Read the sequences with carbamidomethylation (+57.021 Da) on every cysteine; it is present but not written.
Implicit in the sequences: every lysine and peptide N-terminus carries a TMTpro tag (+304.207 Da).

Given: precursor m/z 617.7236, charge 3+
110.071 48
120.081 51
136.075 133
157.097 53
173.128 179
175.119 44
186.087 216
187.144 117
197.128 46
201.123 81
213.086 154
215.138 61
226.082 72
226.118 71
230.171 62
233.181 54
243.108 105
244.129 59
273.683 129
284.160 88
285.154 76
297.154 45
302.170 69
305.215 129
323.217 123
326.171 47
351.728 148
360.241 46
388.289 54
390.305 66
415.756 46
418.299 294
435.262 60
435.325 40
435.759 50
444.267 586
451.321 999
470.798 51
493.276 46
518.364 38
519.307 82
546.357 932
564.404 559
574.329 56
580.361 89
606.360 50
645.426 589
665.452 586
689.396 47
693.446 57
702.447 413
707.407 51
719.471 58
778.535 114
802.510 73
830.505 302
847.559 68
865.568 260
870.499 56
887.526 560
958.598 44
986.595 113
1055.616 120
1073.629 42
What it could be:
  LQVGQGVSLTLK: near certain
Calculated monoisotopic mass: 1850.1486 Da
Precursor mass error: +0.2 ppm
Explained intensity: 75%
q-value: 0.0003
Species: Homo sapiens
Neutral mass: 1850.149 Da
Order taken from the database: none
Peak identities:
VG internal	157.097
SL-CO internal	173.128
GQ internal	186.087
LT-CO internal	187.144
LT-H2O internal	197.128
SL internal	201.123
LT internal	215.138
GVS-H2O internal	226.118
GQG internal	243.108
GVS internal	244.129
SLT-H2O internal	284.160
QVG internal	285.154
SLT internal	302.170
intact tag	305.215
a1	390.305
b1	418.299
y1	451.321
a2	518.364
b2	546.357
y2	564.404
b3	645.426
y3	665.452
b4	702.447
y4	778.535
a5	802.510
b5	830.505
y5-H2O	847.559
y5	865.568
b6-NH3	870.499
b6	887.526
a7	958.598
b7	986.595
b8-H2O	1055.616
b8	1073.629

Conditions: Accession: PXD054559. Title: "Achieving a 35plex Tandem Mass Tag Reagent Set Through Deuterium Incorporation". Sample from Homo sapiens. Protease used: trypsin. Fragmentation method: HCD.